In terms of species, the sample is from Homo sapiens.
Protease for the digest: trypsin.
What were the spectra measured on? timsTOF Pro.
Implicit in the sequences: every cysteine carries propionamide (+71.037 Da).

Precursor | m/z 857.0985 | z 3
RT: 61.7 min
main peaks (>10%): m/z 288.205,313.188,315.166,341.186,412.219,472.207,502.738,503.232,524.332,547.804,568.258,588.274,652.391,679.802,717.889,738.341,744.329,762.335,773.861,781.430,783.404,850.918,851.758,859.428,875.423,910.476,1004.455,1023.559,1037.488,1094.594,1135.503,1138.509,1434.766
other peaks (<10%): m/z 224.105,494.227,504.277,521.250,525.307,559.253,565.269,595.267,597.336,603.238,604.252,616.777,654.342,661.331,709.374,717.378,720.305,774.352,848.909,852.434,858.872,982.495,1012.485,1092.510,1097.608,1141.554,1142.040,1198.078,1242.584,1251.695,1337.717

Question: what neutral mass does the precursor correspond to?
Neutral mass: 2568.274 Da; formula: (m/z − 1.00728) × 3.

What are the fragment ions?
* 1004.455 = b9
* 1135.503 = b10
* 717.889 = y14^2
* 1094.594 = y10
* 1023.559 = y9
* 910.476 = y8
* 652.391 = y6
* 781.430 = y7
* 875.423 = b8
* 1434.766 = y14
* 744.329 = b7-18
* 524.332 = y4
* 762.335 = b7
* 502.738 = b9^2
* 412.219 = int PSGVA
* 738.341 = b14^2
* 288.205 = y2
* 783.404 = y15^2
* 588.274 = b5
* 773.861 = b15^2
* 547.804 = y10^2
* 568.258 = b10^2
* 679.802 = b13-18^2
* 315.166 = int SGVA
* 494.227 = b9-17^2
* 709.374 = y14-17^2
* 982.495 = y19-18^2
* 525.307 = int PSGVAL
* 597.336 = y11^2
* 1337.717 = y13
* 1198.078 = b23^2
* 559.253 = b10-18^2
* 1141.554 = b22^2
* 616.777 = b11^2

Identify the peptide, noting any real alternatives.
RQESSSSLEMPSGVALEEGAHVLR
Confidence: 0.99

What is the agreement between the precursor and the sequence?
Expected m/z 857.0940; deviation +5.2 ppm.

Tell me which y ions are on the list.
y2, y4, y6, y7, y8, y9, y10, y11, y13, y14 and y15.